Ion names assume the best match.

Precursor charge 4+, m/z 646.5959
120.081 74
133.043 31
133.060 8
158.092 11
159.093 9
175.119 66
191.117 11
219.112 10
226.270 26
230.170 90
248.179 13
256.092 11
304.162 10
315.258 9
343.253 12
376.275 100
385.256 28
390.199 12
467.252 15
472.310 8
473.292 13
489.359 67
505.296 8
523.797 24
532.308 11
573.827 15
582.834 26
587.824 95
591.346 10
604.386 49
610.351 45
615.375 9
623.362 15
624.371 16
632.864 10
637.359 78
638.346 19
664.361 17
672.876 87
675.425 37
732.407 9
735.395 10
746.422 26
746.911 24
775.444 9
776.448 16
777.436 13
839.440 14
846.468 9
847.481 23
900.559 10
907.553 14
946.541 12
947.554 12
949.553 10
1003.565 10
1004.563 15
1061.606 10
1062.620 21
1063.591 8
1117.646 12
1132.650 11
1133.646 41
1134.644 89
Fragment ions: 376.275 (y(1)) | 587.824 (b(8)^2) | 230.170 (intact tag) | 672.876 (b(10)^2) | 637.359 (b(9)^2) | 120.081 (F immonium) | 489.359 (y(2)) | 604.386 (y(3)) | 610.351 (b(3)) | 675.425 (y(4)) | 133.043 (C(cam) immonium) | 523.797 (b(7)^2) | 638.346 (int. PELQVA) | 664.361 (b(10)-NH3^2) | 467.252 (b(6)^2) | 839.440 (b(13)^2) | 473.292 (b(2)) | 191.117 (int. AF-CO) | 219.112 (int. AF)
First choice: DK(tmt)HPPELQVAFADC(cam)AADIK(tmt)
Confidence: almost certain, 99%
Chemical formula: C109[13C]8H185N27[15N]2O34S; Error: -0.9 ppm; Explained intensity: 54%; Cleavages seen: 12 of 18; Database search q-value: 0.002; Taxon: Homo sapiens; Order not shown by the fragments: D1-K2, P4-E6, F11-D13, C14-A15

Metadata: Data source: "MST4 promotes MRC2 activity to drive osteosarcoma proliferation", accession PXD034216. Taxonomy: Homo sapiens. Sample conditions: strain: SaOS-2; material: osteosarcoma cells; tmt mix: MST4 overexpression and empty vector control, three replicates each. Protease used: trypsin. Mass spectrometer Orbitrap Fusion, fragmentation HCD.